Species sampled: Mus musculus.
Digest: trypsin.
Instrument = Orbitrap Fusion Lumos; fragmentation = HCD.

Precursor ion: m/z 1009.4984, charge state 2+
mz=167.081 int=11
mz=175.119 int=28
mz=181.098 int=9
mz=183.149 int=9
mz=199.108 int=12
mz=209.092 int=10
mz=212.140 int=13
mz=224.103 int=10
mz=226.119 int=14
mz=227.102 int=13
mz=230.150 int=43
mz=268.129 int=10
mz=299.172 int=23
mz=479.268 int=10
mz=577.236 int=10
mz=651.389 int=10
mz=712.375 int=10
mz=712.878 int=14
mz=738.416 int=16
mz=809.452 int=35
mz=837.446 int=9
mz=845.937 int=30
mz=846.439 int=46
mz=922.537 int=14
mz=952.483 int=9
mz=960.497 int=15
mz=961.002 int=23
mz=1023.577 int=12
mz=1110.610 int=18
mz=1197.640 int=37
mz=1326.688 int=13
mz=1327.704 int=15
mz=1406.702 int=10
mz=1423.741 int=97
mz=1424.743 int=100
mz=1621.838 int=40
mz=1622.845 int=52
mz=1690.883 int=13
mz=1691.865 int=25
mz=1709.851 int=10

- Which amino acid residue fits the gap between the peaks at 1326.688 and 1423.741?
  The peaks are 97.053 apart, matching proline (P) with residue mass 97.053.

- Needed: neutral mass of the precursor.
  2016.982 Da, the result of (m/z minus 1.00728) times 2.

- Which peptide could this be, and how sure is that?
  1) TKS(ph)PTPESSTIASYVTLR (prob. 0.99)

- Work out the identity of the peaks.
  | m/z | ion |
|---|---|
| 175.119 | y1 +R |
| 651.389 | y5 |
| 738.416 | y6 +S |
| 809.452 | y7 +A |
| 922.537 | y8 +I |
| 1023.577 | y9 +T |
| 1110.610 | y10 +S |
| 1197.640 | y11 +S |
| 1326.688 | y12 +E |
| 1423.741 | y13 +P |
| 712.375 | y13++ |
| 1621.838 | y15 +PT |
| 230.150 | b2 +TK |
| 1406.702 | y13-NH3 |
| 1690.883 | y16-H3PO4 |
| 845.937 | y16-H3PO4++ |
| 212.140 | b2-H2O |
| 299.172 | b3-H3PO4 |
| 577.236 | b5-H2O |
| 960.497 | precursor-H3PO4++ |
| 181.098 | PT-H2O internal |
| 199.108 | PT internal |
| 209.092 | PE-H2O internal |
| 227.102 | PE internal |
| 712.878 | y13++ isotope |
| 846.439 | y16-H3PO4++ isotope |
| 961.002 | precursor-H3PO4++ isotope |
| 1424.743 | y13 isotope |
| 1622.845 | y15 isotope |

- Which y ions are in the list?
  y1, y5, y6, y7, y8, y9, y10, y11, y12, y13 and y15.

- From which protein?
  Pleckstrin homology domain containing, family A member 5 (Plekha5, E9Q6H8), residues 1018 to 1035.

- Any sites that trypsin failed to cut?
  Yes; the enzyme missed 1, after K2.

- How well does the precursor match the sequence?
  The error is +2.6 ppm, given a calculated m/z of 1009.4957.